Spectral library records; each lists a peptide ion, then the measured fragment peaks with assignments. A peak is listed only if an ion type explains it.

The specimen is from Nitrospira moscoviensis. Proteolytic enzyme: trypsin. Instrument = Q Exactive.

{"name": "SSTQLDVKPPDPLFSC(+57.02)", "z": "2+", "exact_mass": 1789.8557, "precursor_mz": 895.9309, "data": [[179.048,990,"y1"],[212.101,192,"int TQ-H2O"],[230.112,345,"int TQ"],[258.107,396,"b3-H2O"],[266.079,999,"y2"],[310.139,360,"int PPD"],[404.177,173,"b4"],[413.148,220,"y3"],[438.235,192,"int KPPD"],[623.285,424,"y5"],[632.290,218,"b6"],[667.347,375,"int PPDPLF"],[932.407,878,"y8"],[1060.503,262,"y9"]]}
Reliability: 0.99